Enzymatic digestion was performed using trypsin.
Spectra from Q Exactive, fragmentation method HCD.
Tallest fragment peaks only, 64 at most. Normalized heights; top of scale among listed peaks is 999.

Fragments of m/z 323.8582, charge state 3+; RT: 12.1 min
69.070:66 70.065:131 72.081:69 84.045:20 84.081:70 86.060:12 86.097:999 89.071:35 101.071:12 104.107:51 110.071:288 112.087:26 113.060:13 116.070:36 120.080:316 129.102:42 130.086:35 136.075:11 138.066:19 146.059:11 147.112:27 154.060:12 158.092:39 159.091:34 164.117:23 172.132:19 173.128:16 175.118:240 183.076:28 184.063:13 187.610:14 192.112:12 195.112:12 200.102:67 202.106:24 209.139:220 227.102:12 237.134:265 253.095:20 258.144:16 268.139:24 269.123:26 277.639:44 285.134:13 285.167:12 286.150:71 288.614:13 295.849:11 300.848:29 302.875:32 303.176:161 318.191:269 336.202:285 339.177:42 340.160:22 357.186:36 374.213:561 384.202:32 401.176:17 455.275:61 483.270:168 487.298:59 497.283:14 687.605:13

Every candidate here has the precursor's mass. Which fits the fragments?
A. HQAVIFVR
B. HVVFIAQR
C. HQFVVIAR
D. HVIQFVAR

Answer: B

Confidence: high, 99%
Peak labels:
- 72.08: imm V
- 84.05: imm Q-NH3
- 86.10: imm L/I
- 101.07: imm Q
- 110.07: imm H
- 112.09: imm R-NH3
- 120.08: imm F
- 158.09: y1-NH3
- 175.12: y1
- 187.61: y3^2+
- 200.10: internal AQ
- 209.14: a2
- 237.13: b2
- 285.17: y2-H2O
- 286.15: y2-NH3
- 303.18: y2
- 318.19: b3-H2O
- 336.20: b3
- 357.19: y3-NH3
- 374.21: y3
- 455.28: a4
- 483.27: b4
- 487.30: y4